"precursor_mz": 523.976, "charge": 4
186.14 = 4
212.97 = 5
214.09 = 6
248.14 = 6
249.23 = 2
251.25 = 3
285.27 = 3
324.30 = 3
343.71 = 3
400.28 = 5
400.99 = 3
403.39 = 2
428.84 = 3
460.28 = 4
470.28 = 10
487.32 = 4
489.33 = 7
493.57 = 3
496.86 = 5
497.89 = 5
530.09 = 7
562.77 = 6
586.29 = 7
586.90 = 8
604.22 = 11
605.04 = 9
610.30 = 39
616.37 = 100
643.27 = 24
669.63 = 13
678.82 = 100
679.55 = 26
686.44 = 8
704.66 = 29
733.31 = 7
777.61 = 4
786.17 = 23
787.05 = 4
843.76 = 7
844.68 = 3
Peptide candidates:
1) SC[Carbamidomethyl]C[Carbamidomethyl]DYSLH[Carbamidomethyl]VDISEWHK [0.40]
2) SC[Carbamidomethyl]C[Carbamidomethyl]DYSLHVD[Carbamidomethyl]ISEWHK [0.25]
3) SC[Carbamidomethyl]C[Carbamidomethyl]DYSLHVDISE[Carbamidomethyl]WHK [0.05]
The doubt is over which residue is modified.
Measured neutral mass: 2091.875 Da
What each peak is (top candidate): b(2) 248.14 | y(3) 470.28 | y(9)^2 604.22 | y(14)-H2O^3 610.30 | y(14)^3 616.37 | y(15)^3 669.63 | y(5) 686.44 | y(11)^2 or b(11)^2 704.66 | y(12)^2 786.17 | y(13)^2 843.76

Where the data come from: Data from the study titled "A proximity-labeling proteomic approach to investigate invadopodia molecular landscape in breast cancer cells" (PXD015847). Material from Homo sapiens was analysed. Recorded for this sample: strain: MDA-MB-231; material: cells; extract: avidin pulldown of biotinylated proteins. Peptides were generated by digestion with trypsin. For these measurements the instrument was LTQ Orbitrap Velos. Fragments were measured at unit resolution, so match them within 0.5 m/z.